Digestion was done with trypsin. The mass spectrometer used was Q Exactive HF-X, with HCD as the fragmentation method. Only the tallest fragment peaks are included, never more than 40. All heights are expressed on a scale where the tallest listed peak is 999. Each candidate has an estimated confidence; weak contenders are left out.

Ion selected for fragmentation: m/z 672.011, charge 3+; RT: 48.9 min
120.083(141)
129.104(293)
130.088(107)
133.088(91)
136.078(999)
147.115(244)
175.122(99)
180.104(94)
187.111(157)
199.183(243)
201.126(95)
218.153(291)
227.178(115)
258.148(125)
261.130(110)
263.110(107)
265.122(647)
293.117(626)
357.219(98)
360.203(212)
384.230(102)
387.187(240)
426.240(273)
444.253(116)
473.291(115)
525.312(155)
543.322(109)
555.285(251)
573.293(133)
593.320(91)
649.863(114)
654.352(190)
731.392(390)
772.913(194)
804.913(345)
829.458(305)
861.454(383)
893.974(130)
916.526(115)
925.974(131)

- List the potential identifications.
    YEIM(+15.99)YIVRPDIEEEAK	99%

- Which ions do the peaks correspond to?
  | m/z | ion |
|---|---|
| 136.078 | Y immonium |
| 265.122 | a2 |
| 293.117 | b2 |
| 731.392 | y12(2+) |
| 861.454 | y14(2+) |
| 804.913 | y13(2+) |
| 829.458 | y14-CH4SO(2+) |
| 129.104 | y1-H2O |
| 218.153 | y2 |
| 147.115 | y1 |
| 772.913 | y13-CH4SO(2+) |
| 925.974 | y15(2+) |
| 893.974 | y15-CH4SO(2+) |
| 649.863 | y11(2+) |
| 261.130 | internal-IM(+15.99) |
| 130.088 | y1-NH3 |
| 201.126 | y2-NH3 |
| 593.320 | y10(2+) |

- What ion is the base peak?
  m/z 136.078 = Y immonium; the immonium ion of tyrosine.

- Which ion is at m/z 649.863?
  m/z 649.863 = y11(2+); the last 11 residues (IVRPDIEEEAK), charge 2+.

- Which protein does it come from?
  Small ribosomal subunit protein bS6 (rpsF, A0A1D2L7S2, Brochothrix thermosphacta), residues 4 to 19.

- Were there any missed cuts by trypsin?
  Zero missed sites.